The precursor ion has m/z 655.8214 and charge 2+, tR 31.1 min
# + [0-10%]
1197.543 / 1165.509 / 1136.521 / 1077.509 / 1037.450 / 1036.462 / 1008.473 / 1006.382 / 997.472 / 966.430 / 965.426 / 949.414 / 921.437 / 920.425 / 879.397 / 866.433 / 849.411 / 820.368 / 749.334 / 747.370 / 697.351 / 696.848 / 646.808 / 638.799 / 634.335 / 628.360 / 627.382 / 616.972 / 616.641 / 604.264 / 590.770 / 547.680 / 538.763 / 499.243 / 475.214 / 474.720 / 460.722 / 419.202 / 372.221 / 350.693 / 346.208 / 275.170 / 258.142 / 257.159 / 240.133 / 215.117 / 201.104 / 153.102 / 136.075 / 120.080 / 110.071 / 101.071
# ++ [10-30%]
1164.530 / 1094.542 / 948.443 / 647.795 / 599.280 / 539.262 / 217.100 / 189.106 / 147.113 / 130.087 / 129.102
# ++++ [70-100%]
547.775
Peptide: LCPMNRYSAQK
Est. probability: 0.99
Molecular formula: C55H91N17O16S2; Mass error: +0.9 ppm; Share of listed intensity explained: 69%; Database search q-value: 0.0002; Source protein: Inositol 1,4,5-trisphosphate-gated calcium channel ITPR1 (Itpr1, P11881); Location: 60-70
Fragment ions:
547.775	y9++
1094.542	y9
129.102	y1-H2O
599.280	y10++
147.113	y1
539.262	y9-NH3++
189.106	a2
130.087	y1-NH3
1164.530	b10
217.100	b2
646.808	precursor-H2O++
258.142	y2-NH3
866.433	y7
1036.462	b9
997.472	y8
101.071	imm(Q)
499.243	y8++
257.159	y2-H2O
1197.543	y10
1077.509	y9-NH3
965.426	b8
136.075	imm(Y)
1008.473	a9
275.170	y2
849.411	y7-NH3
538.763	y9-H2O++
346.208	y3
590.770	y10-NH3++
749.334	int. PMNRYS

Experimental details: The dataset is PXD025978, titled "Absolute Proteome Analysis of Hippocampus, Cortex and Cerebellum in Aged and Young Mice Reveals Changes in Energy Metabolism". Sample: Mus musculus. Recorded for this sample: strain: C57BL/10J; extract: SDS lysate, MED FASP LysC and trypsin digest. The protease used was trypsin. Peptides were fragmented with HCD and the spectra were recorded on Q Exactive HF.